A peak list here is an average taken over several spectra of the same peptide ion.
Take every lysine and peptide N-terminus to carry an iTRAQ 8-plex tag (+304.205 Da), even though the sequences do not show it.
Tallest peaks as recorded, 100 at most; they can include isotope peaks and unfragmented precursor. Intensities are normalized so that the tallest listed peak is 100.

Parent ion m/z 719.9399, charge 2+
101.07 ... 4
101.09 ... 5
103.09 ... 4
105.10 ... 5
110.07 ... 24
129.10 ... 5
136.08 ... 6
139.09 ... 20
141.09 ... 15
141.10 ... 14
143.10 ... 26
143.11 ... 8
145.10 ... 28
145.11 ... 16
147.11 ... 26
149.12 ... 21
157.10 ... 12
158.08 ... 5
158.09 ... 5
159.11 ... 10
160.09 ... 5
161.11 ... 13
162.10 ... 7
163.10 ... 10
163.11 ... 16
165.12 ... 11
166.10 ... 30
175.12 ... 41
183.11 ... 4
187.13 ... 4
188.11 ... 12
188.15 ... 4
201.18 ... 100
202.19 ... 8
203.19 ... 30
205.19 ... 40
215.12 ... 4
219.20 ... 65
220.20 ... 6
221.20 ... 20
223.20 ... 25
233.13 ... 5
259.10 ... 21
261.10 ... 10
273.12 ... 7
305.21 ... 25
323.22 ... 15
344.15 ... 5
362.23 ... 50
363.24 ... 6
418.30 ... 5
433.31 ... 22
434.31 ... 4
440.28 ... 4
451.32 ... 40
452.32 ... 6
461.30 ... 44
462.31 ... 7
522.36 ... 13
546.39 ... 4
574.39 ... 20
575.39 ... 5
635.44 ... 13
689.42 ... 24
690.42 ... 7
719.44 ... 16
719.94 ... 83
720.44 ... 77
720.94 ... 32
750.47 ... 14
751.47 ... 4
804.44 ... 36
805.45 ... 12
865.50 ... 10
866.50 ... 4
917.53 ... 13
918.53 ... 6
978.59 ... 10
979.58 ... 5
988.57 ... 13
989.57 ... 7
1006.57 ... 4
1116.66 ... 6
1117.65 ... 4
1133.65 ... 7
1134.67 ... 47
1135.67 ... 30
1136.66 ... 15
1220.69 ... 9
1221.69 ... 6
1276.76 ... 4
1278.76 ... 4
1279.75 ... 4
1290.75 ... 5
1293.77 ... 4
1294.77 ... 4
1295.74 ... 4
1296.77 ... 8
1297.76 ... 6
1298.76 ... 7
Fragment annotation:
y1+: 451.32
y2+: 522.36
y3+: 635.44
y4+: 750.47
y5+: 865.50
y6+: 978.59
b1+: 362.23
b2+: 461.30
b3+: 574.39
b4+: 689.42
b5+: 804.44
b6+: 917.53
b7+: 988.57
a2+: 433.31
a3+: 546.39
precursor++: 719.94
int. LN(deam)D: 344.15
cleaved tag: 305.21
b1+ iso1: 363.24
a2+ iso1: 434.31
y1+ iso1: 452.32
b2+ iso1: 462.31
b3+ iso1: 575.39
b4+ iso1: 690.42
precursor++ iso1: 720.44
precursor++ iso2: 720.94
y4+ iso1: 751.47
b5+ iso1: 805.45
y5+ iso1: 866.50
b6+ iso1: 918.53
y6+ iso1: 979.58
b7+ iso1: 989.57
Potential peptides:
* GVLN(deam)DLAK (95%)
Molecular formula: C50[13C]14H111N15[15N]2O19
Explained intensity: 39%
Residues the ladder does not order: none

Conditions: organism=Escherichia coli. How were the ions fragmented? By HCD.